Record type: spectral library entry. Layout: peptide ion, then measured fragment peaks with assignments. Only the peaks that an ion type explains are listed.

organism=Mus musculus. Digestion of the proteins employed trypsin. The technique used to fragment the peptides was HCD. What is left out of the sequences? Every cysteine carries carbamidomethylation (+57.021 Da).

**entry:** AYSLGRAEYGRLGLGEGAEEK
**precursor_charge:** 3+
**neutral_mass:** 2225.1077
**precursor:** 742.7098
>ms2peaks
102.0554(47) <Imm-E>
129.1025(100) <y1-H2O>
130.0865(77) <y1-NH3>
136.0759(67) <Imm-Y>
147.1129(85) <y1>
201.0873(13) <AE internal>
207.1130(60) <a2>
235.1078(24) <b2>
258.1450(83) <y2-H2O>
276.1556(45) <y2>
304.1288(11) <b3-H2O>
322.1399(13) <b3>
387.1867(16) <y3-H2O>
533.2566(9) <y5>
612.8093(12) <b11 2+>
648.3473(10) <b6>
736.7064(9) <precursor-H2O 3+>
737.0418(20) <precursor-NH3 3+>
847.4369(30) <b16 2+>
848.4276(16) <b8>
875.9469(45) <b17 2+>
911.4666(44) <b18 2+>
975.9872(86) <b19 2+>
996.5085(9) <y19 2+>
1040.5093(30) <b20 2+>
1377.6926(8) <b13-NH3>
Estimated probability: 0.99

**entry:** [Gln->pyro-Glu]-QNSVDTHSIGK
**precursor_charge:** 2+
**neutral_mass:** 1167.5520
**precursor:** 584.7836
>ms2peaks
110.0716(43) <Imm-H>
129.1024(60) <y1-H2O>
130.0863(30) <y1-NH3>
147.1128(29) <y1>
173.1284(47) <SI-CO internal>
186.1239(24) <y2-H2O>
187.1076(23) <y2-NH3>
201.1234(23) <SI internal>
204.1343(100) <y2>
225.0981(16) <HS internal>
226.0821(35) <b2>
239.1137(15) <TH internal>
285.1190(17) <a3>
295.1033(20) <b3-H2O>
313.1139(44) <b3>
317.2183(19) <y3>
326.1456(14) <THS internal>
354.1405(16) <DTH internal>
404.2499(53) <y4>
441.1722(25) <DTHS internal>
541.3088(29) <y5>
642.3564(34) <y6>
739.3729(13) <y7-H2O>
757.3834(66) <y7>
834.3357(17) <b8-H2O>
852.3480(14) <b8>
Estimated probability: 0.99

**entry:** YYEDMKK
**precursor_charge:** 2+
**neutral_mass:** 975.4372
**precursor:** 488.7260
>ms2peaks
104.0533(2) <Imm-M>
129.1024(33) <y1-H2O>
130.0864(5) <y1-NH3>
136.0758(100) <Imm-Y>
147.1128(6) <y1>
245.0770(5) <ED internal>
257.1977(2) <y2-H2O>
260.1427(6) <MK internal>
265.1186(1) <YE-CO internal>
275.2077(7) <y2>
293.1129(2) <YE internal>
299.1389(20) <a2>
375.1690(1) <DMK internal>
406.2479(7) <y3>
408.1400(9) <YED internal>
521.2755(4) <y4>
632.3089(3) <y5-H2O>
650.3184(7) <y5>
813.3809(8) <y6>
Estimated probability: 0.99